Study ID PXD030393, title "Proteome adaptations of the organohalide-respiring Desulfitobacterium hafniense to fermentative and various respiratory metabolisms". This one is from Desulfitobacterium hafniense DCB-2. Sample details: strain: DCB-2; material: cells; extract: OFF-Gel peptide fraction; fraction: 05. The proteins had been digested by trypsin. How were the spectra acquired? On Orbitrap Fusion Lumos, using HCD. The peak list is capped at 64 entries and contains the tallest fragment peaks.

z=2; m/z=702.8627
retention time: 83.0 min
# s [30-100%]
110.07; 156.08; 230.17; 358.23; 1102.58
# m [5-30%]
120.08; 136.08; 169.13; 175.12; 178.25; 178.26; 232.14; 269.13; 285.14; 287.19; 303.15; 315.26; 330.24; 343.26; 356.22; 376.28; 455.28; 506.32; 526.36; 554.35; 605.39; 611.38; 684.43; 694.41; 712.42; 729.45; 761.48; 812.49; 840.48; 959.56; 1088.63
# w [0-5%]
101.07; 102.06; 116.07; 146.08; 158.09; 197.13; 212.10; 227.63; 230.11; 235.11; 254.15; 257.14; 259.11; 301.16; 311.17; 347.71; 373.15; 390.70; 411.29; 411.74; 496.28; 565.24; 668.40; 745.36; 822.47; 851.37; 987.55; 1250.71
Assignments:
101.07	imm Q
110.07	imm H
120.08	imm F
156.08	y1+
169.13	internal PV-CO
197.13	internal PV
212.10	internal TQ-H2O
230.11	internal TQ
230.17	intact tag
254.15	internal PVG
285.14	y2-H2O+
287.19	b1+
303.15	y2+
330.24	a2+
358.23	b2+
455.28	b3+
526.36	a4+
554.35	b4+
565.24	y4+
611.38	b5+
684.43	a6+
694.41	b6-H2O+
712.42	b6+
812.49	a7+
822.47	b7-H2O+
840.48	b7+
851.37	y7+
959.56	a8+
987.55	b8+
1102.58	b9+
Peptide call: (tmt)-GAPVGTQFDFH
Probability correct: 99%
Other contenders: n/a
Modified residues: a TMT 6/10/11-plex tag on the N-terminus | Chemical formula: C62[13C]4H94N15[15N]O18 | Calculated mass: 1403.7037 Da | Precursor error: +5.1 ppm | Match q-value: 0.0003 | Protein: DegT/DnrJ/EryC1/StrS aminotransferase (Dhaf_1037, B8FZM3) | Protein positions: 169-179 | Species: Desulfitobacterium hafniense | Order taken from the database: none